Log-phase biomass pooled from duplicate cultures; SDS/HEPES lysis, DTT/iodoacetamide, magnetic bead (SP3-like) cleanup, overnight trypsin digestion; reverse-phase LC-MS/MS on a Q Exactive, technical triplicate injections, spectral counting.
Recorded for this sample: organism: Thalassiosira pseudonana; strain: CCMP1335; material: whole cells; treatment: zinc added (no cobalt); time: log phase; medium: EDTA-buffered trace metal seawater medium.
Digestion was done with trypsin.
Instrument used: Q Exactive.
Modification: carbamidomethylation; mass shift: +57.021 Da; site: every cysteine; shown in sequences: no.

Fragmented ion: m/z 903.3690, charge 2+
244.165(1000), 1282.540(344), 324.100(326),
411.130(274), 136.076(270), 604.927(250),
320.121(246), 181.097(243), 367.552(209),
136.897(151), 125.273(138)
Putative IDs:
#1 YCSLSCGTCDQMVPK [90%]
Modifications: only the fixed ones | Molecular formula: C72H116N20O26S4 | Monoisotopic mass: 1804.7252 Da | Precursor mass error: -1.0 ppm | Matched intensity: 64% | From protein: Spermidine synthase (THAPSDRAFT_21371, B8BUZ5) | Location: 955-969 | Observed mass: 1804.723 Da | Stretches of unproven order: Y1-C2, S5-V13, P14-K15
Peak labels: 136.076 (immonium Y), 244.165 (y2), 324.100 (b2), 411.130 (b3), 1282.540 (y11)